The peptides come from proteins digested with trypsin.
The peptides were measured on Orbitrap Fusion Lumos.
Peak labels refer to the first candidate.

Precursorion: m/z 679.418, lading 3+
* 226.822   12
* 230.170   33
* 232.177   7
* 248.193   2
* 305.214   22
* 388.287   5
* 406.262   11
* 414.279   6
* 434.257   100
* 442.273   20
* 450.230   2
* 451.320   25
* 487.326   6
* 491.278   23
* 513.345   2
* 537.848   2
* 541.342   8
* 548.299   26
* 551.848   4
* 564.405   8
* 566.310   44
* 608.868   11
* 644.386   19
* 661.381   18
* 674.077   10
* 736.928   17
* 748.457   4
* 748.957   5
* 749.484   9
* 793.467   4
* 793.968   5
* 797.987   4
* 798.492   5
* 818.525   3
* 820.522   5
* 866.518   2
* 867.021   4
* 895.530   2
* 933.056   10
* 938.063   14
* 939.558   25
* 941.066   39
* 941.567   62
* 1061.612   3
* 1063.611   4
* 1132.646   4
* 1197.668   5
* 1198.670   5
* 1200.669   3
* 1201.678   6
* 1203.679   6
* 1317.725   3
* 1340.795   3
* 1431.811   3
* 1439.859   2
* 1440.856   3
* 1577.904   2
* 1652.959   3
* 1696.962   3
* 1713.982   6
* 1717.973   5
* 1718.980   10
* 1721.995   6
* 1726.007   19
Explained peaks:
| m/z | ion |
|---|---|
| 451.320 | y1 |
| 564.405 | y2 |
| 749.484 | y4 |
| 820.522 | y5 |
| 1063.611 | y7 |
| 748.457 | y8²⁺ |
| 797.987 | y9²⁺ |
| 442.273 | b1 |
| 541.342 | b2 |
| 487.326 | b3²⁺ |
| 551.848 | b4²⁺ |
| 608.868 | b5²⁺ |
| 644.386 | b6²⁺ |
| 736.928 | b8²⁺ |
| 793.467 | b9²⁺ |
| 1340.795 | b7-H2O |
| 414.279 | a1 |
| 513.345 | a2 |
| 305.214 | cleaved tag |
| 748.957 | y8²⁺ M+1 |
| 793.968 | b9²⁺ M+1 |
| 798.492 | y9²⁺ M+1 |
Call: (tmtpro)-HVK(tmtpro)ENAANIK(tmtpro) (99%)
Modifications: a TMTpro tag on the N-terminus, a TMTpro tag on K3 and a TMTpro tag on K10
Formula: C72[13C]21H157N19[15N]6O24
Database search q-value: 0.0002
Neutral mass: 2035.232 Da
Residues whose order the peaks leave open: A7-N8